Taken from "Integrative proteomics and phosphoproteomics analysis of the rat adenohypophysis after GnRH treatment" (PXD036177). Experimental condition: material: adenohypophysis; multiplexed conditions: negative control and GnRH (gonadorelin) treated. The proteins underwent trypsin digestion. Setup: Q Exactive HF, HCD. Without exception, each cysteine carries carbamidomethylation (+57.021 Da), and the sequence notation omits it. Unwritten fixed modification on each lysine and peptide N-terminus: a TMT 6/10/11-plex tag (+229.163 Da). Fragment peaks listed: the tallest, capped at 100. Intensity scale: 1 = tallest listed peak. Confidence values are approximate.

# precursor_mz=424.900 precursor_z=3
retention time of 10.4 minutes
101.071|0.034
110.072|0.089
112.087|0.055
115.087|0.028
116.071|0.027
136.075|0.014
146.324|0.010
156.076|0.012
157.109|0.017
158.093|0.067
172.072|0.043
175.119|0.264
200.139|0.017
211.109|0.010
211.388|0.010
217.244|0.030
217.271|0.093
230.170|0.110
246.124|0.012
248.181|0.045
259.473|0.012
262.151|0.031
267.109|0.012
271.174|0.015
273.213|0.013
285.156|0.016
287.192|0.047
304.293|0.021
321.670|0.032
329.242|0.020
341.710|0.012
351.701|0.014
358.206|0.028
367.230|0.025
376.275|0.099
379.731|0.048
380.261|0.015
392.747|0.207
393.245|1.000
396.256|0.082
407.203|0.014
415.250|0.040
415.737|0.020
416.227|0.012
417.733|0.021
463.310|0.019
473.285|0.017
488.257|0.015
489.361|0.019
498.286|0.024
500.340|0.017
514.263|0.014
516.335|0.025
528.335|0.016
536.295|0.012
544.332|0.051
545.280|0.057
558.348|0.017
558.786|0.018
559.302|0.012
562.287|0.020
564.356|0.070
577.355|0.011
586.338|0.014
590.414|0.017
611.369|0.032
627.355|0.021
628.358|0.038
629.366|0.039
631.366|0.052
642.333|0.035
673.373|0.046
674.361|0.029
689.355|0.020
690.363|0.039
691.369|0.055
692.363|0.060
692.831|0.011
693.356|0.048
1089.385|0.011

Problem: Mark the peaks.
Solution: y1 at 175.12, y4 at 488.26, y5 at 545.28, y6 at 642.33, y6(2+) at 321.67, b1 at 329.24, b4 at 544.33, b5 at 631.37, y1-18 at 157.11, y1-17 at 158.09, a4 at 516.34, immonium Q at 101.07, immonium R-17 at 112.09, tag ion at 230.17

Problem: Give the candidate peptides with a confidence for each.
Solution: VSGASPGGQQR 0.99

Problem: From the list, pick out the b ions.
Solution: b1, b4 and b5.

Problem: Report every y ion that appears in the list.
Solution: y1, y4, y5 and y6.

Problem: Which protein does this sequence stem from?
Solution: Synapsin-1 (Syn1, P09951), residues 575 to 585.